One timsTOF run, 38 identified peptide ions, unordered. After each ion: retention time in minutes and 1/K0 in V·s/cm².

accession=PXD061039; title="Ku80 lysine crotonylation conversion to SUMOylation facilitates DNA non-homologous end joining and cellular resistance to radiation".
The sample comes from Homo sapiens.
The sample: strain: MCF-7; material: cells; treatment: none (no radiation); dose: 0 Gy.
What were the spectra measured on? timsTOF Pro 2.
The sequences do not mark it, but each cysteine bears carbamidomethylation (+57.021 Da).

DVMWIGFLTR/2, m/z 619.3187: 59.3 min, 1/K0 0.960
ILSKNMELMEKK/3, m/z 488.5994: 29.1 min, 1/K0 0.806
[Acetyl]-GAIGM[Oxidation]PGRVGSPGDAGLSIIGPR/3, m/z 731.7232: 34.8 min, 1/K0 0.992
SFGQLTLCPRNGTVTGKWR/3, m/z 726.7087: 35.4 min, 1/K0 0.914
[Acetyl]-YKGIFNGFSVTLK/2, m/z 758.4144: 53.4 min, 1/K0 1.053
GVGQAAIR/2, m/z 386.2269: 14.3 min, 1/K0 0.763
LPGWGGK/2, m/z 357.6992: 22.8 min, 1/K0 0.744
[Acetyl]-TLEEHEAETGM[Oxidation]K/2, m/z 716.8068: 12.3 min, 1/K0 0.961
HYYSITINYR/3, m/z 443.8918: 30.4 min, 1/K0 0.796
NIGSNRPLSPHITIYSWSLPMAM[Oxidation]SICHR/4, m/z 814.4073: 47.1 min, 1/K0 1.091
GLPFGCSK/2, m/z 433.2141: 28.0 min, 1/K0 0.781
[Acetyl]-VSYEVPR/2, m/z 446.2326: 19.8 min, 1/K0 0.812
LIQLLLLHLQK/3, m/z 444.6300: 52.6 min, 1/K0 0.803
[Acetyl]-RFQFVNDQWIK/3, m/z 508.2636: 51.3 min, 1/K0 0.822
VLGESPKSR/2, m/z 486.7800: 23.7 min, 1/K0 0.835
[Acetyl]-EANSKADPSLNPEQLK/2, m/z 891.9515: 34.9 min, 1/K0 1.104
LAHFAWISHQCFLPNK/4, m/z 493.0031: 39.6 min, 1/K0 0.831
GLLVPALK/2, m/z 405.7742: 40.7 min, 1/K0 0.784
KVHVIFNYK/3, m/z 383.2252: 22.0 min, 1/K0 0.771
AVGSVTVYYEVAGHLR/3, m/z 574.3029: 41.8 min, 1/K0 0.888
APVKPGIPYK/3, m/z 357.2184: 20.1 min, 1/K0 0.767
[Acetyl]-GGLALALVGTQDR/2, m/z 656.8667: 38.4 min, 1/K0 0.963
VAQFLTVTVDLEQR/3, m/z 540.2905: 38.5 min, 1/K0 0.847
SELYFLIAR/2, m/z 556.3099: 50.7 min, 1/K0 0.900
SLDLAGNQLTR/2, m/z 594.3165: 34.7 min, 1/K0 0.918
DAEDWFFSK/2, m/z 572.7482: 48.2 min, 1/K0 0.876
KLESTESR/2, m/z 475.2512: 6.7 min, 1/K0 0.824
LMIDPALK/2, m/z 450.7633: 29.0 min, 1/K0 0.866
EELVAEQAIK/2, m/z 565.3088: 27.6 min, 1/K0 0.903
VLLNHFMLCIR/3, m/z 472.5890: 46.6 min, 1/K0 0.794
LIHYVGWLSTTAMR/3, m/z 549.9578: 43.6 min, 1/K0 0.828
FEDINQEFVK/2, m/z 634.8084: 35.8 min, 1/K0 0.964
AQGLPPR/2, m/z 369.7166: 13.9 min, 1/K0 0.757
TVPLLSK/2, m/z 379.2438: 22.6 min, 1/K0 0.796
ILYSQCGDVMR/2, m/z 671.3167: 28.3 min, 1/K0 0.970
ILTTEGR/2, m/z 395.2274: 14.4 min, 1/K0 0.787
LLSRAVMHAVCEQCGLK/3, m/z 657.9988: 27.0 min, 1/K0 0.883
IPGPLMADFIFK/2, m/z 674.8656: 58.5 min, 1/K0 0.999